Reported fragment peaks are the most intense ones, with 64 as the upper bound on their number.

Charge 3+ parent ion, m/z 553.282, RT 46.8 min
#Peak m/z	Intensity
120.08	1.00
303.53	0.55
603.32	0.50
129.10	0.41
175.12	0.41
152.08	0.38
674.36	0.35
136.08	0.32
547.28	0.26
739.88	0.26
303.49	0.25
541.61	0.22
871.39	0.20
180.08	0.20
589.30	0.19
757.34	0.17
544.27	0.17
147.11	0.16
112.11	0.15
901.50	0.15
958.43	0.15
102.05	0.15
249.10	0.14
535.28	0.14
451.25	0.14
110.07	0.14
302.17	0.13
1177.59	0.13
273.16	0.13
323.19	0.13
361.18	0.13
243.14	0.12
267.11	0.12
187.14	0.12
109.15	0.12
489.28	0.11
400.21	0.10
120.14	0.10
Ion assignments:
y1 +R	175.12
y3 +AD	361.18
y4 +K	489.28
y5 +N	603.32
y5++	302.17
y6 +A	674.36
y8 +NL	901.50
y8++	451.25
y10 +FE	1177.59
y10++	589.30
y13++ +STI	739.88
b1 +[+42.0106]-H	180.08
b2 +S	267.11
b6	757.34
b7 +N	871.39
b2-H2O	249.10
a1	152.08
precursor-H2O+++	547.28
imm(E)	102.05
imm(H)	110.07
imm(F)	120.08
Ranking:
1) [+42.0106]-HSTIFENLANKADR - 80%
Observed mass: 1656.824 Da

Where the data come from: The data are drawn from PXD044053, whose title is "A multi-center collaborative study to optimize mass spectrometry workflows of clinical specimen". Sample species: Homo sapiens. Digestion was done with trypsin. Fragmentation type: HCD.